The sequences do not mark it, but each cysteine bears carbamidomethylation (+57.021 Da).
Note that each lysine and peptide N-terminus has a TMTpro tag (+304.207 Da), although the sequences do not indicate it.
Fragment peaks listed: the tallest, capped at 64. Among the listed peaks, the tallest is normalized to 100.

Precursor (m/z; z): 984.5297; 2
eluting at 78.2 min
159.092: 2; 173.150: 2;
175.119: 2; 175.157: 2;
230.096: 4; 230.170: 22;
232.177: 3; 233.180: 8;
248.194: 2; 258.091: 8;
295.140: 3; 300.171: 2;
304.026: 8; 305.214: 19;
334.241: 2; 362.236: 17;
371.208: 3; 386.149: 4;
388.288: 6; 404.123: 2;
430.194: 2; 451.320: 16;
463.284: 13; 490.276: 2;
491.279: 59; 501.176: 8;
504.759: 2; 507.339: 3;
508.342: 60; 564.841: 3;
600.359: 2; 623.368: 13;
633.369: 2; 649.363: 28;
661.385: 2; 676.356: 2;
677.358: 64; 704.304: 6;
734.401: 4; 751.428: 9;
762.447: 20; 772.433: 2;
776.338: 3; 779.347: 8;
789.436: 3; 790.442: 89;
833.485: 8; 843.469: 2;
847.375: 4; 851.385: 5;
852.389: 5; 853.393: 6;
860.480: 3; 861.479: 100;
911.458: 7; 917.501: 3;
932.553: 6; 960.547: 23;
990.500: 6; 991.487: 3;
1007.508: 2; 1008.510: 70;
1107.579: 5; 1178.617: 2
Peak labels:
- y1 +K, 451.320
- y2 +G, 508.342
- y3 +D, 623.368
- y4 +Q, 751.428
- y5 +C, 911.458
- y6 +P, 1008.510
- y6++, 504.759
- y7 +V, 1107.579
- y8 +A, 1178.617
- b1 +G, 362.236
- b2 +E, 491.279
- b3 +W, 677.358
- b4 +L, 790.442
- b5 +A, 861.479
- b6 +V, 960.547
- y4-NH3, 734.401
- y6-H2O, 990.500
- y6-NH3, 991.487
- b4-H2O, 772.433
- b5-H2O, 843.469
- a1, 334.241
- a2, 463.284
- a3, 649.363
- a4, 762.447
- a5, 833.485
- a6, 932.553
- int PC-CO, 230.096
- int PC, 258.091
- int WL, 300.171
- int WLA, 371.208
- int PCQ, 386.149
- int CQD, 404.123
- int PCQD, 501.176
- immonium W, 159.092
- cleaved tag, 305.214
Sequences that fit: {"GEWLAVPCQDGK": "99%"}
PTMs: only the fixed ones; Precursor error: +0.8 ppm; Backbone bonds with an ion: 11 of 11; Order not shown by the fragments: none

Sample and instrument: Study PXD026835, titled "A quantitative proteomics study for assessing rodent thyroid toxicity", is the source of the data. Species sampled: Rattus norvegicus. Sample conditions: strain: Wistar (RjHan:WI), male; material: liver; fraction: 1. Protease: trypsin. The measurements used Q Exactive HF as the mass spectrometer and HCD for fragmentation.